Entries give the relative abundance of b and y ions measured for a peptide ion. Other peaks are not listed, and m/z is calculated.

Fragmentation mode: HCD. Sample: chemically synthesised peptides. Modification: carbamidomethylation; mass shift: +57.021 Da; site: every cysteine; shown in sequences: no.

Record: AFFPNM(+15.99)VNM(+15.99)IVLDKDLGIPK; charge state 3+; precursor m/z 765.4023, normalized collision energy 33
1. 147.113 (10) (y(1))
2. 219.113 (50) (b(2))
3. 244.166 (100) (y(2))
4. 357.250 (3) (y(3))
5. 366.181 (5) (b(3))
6. 385.742 (1) (y(7)^2+)
7. 499.798 (3) (y(9)^2+)
8. 527.355 (11) (y(5))
9. 549.332 (1) (y(10)^2+)
10. 736.413 (4) (y(13)^2+)
11. 770.477 (7) (y(7))
12. 785.947 (4) (y(14)^2+)
13. 859.465 (4) (y(15)^2+)
14. 885.504 (12) (y(8))
15. 916.486 (6) (y(16)^2+)
16. 965.013 (13) (y(17)^2+)
17. 998.588 (20) (y(9))
18. 1038.547 (3) (y(18)^2+)
19. 1097.656 (12) (y(10))
20. 1210.741 (3) (y(11))
21. 1471.819 (1) (y(13))

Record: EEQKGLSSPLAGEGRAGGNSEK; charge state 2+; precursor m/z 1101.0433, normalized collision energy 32
1. 147.113 (8) (y(1))
2. 259.092 (10) (b(2))
3. 363.187 (8) (y(3))
4. 387.151 (16) (b(3))
5. 515.246 (6) (b(4))
6. 572.267 (17) (b(5))
7. 591.273 (6) (y(6))
8. 662.310 (10) (y(7))
9. 685.352 (29) (b(6))
10. 772.384 (10) (b(7))
11. 818.411 (5) (y(8))
12. 843.924 (10) (y(18)^2+)
13. 859.416 (14) (b(8))
14. 875.433 (39) (y(9))
15. 907.971 (30) (y(19)^2+)
16. 972.001 (29) (y(20)^2+)
17. 1004.476 (11) (y(10))
18. 1027.990 (21) (b(21)^2+)
19. 1036.522 (11) (y(21)^2+)
20. 1061.497 (46) (y(11))
21. 1132.534 (29) (y(12))
22. 1326.654 (9) (b(13))
23. 1342.671 (100) (y(14))
24. 1429.703 (44) (y(15))
25. 1516.735 (63) (y(16))
26. 1629.819 (16) (y(17))
27. 1686.841 (58) (y(18))

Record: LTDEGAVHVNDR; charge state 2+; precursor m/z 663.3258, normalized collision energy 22
1. 175.119 (22) (y(1))
2. 215.139 (15) (b(2))
3. 330.166 (6) (b(3))
4. 404.189 (24) (y(3))
5. 434.225 (14) (y(8)^2+)
6. 459.209 (16) (b(4))
7. 498.746 (48) (y(9)^2+)
8. 503.257 (34) (y(4))
9. 516.230 (7) (b(5))
10. 556.260 (60) (y(10)^2+)
11. 587.267 (15) (b(6))
12. 606.784 (46) (y(11)^2+)
13. 640.316 (100) (y(5))
14. 686.336 (34) (b(7))
15. 739.385 (37) (y(6))
16. 810.422 (12) (y(7))
17. 823.394 (21) (b(8))
18. 867.443 (44) (y(8))
19. 922.463 (18) (b(9))
20. 996.486 (7) (y(9))
21. 1111.513 (23) (y(10))
22. 1151.533 (15) (b(11))

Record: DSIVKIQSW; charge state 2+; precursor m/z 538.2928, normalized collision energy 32
1. 203.066 (34) (b(2))
2. 205.097 (67) (y(1))
3. 292.129 (72) (y(2))
4. 316.150 (38) (b(3))
5. 415.219 (20) (b(4))
6. 420.188 (15) (y(3))
7. 437.263 (3) (y(7)^2+)
8. 533.272 (8) (y(4))
9. 543.314 (3) (b(5))
10. 656.398 (20) (b(6))
11. 661.367 (69) (y(5))
12. 760.435 (100) (y(6))
13. 784.456 (16) (b(7))
14. 871.488 (10) (b(8))
15. 873.519 (15) (y(7))

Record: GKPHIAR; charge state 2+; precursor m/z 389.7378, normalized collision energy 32
1. 175.119 (14) (y(1))
2. 186.124 (13) (b(2))
3. 246.156 (9) (y(2))
4. 248.653 (54) (y(4)^2+)
5. 283.176 (1) (b(3))
6. 297.180 (78) (y(5)^2+)
7. 359.240 (36) (y(3))
8. 361.227 (1) (y(6)^2+)
9. 496.299 (35) (y(4))
10. 533.319 (1) (b(5))
11. 593.352 (100) (y(5))

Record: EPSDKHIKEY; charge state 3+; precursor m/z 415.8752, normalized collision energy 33
1. 182.081 (59) (y(1))
2. 311.124 (7) (y(2))
3. 345.184 (32) (y(5)^2+)
4. 404.203 (12) (b(7)^2+)
5. 409.232 (36) (y(6)^2+)
6. 439.219 (53) (y(3))
7. 466.745 (17) (y(7)^2+)
8. 468.251 (10) (b(8)^2+)
9. 510.261 (100) (y(8)^2+)
10. 532.772 (74) (b(9)^2+)
11. 552.303 (29) (y(4))
12. 558.788 (16) (y(9)^2+)
13. 689.362 (35) (y(5))
14. 817.457 (4) (y(6))
15. 932.484 (2) (y(7))
16. 1019.516 (4) (y(8))

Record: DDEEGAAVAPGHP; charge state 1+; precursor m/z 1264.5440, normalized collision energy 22
1. 407.204 (95) (y(4))
2. 478.241 (37) (y(5))
3. 776.405 (7) (y(9))
4. 787.310 (10) (b(8))
5. 858.348 (12) (b(9))
6. 1034.490 (10) (y(11))
7. 1149.481 (100) (b(12))

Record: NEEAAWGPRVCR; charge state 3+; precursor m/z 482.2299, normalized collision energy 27
1. 175.119 (3) (y(1))
2. 244.093 (11) (b(2))
3. 335.150 (1) (y(2))
4. 344.190 (2) (y(5)^2+)
5. 372.700 (21) (y(6)^2+)
6. 373.135 (4) (b(3))
7. 444.173 (1) (b(4))
8. 465.740 (28) (y(7)^2+)
9. 501.259 (28) (y(8)^2+)
10. 536.777 (74) (y(9)^2+)
11. 601.298 (100) (y(10)^2+)
12. 665.820 (16) (y(11)^2+)

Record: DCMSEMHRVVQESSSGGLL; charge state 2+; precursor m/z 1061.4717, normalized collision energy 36
1. 245.186 (19) (y(2))
2. 276.065 (100) (b(2))
3. 407.105 (20) (b(3))
4. 494.137 (12) (b(4))
5. 573.728 (23) (b(9)^2+)
6. 623.262 (20) (b(10)^2+)
7. 687.292 (38) (b(11)^2+)
8. 751.813 (44) (b(12)^2+)
9. 795.329 (32) (b(13)^2+)
10. 939.382 (34) (b(17)^2+)
11. 1047.380 (18) (b(8))
12. 1231.664 (18) (y(12))
13. 1245.517 (34) (b(10))

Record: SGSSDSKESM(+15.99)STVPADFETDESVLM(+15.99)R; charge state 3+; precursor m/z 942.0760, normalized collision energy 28
1. 145.061 (2) (b(2))
2. 175.119 (6) (y(1))
3. 322.154 (5) (y(2))
4. 434.152 (4) (b(5))
5. 435.238 (12) (y(3))
6. 506.698 (8) (b(10)^2+)
7. 534.307 (4) (y(4))
8. 600.738 (5) (b(12)^2+)
9. 621.339 (10) (y(5))
10. 649.279 (5) (b(7))
11. 750.381 (15) (y(6))
12. 763.346 (100) (y(13)^2+)
13. 778.321 (6) (b(8))
14. 966.456 (27) (y(8))
15. 980.410 (3) (b(19)^2+)
16. 980.437 (3) (y(17)^2+)
17. 1012.389 (8) (b(10))
18. 1095.499 (18) (y(9))
19. 1099.421 (4) (b(11))
20. 1200.469 (8) (b(12))
21. 1242.567 (15) (y(10))
22. 1299.537 (39) (b(13))
23. 1357.594 (11) (y(11))
24. 1428.631 (8) (y(12))
25. 1525.684 (60) (y(13))

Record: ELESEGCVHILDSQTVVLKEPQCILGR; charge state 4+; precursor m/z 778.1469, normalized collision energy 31
1. 175.119 (5) (y(1))
2. 232.140 (6) (y(2))
3. 243.134 (24) (b(2))
4. 422.229 (4) (y(7)^2+)
5. 550.798 (11) (y(9)^2+)
6. 607.340 (7) (y(10)^2+)
7. 656.874 (18) (y(11)^2+)
8. 841.445 (21) (y(22)^3+)
9. 843.451 (100) (y(7))
10. 913.470 (6) (y(24)^3+)
11. 956.484 (5) (y(25)^3+)
12. 972.493 (46) (y(8))
13. 978.533 (20) (y(17)^2+)
14. 1100.588 (39) (y(9))
15. 1103.604 (7) (y(19)^2+)
16. 1213.672 (19) (y(10))
17. 1312.741 (7) (y(11))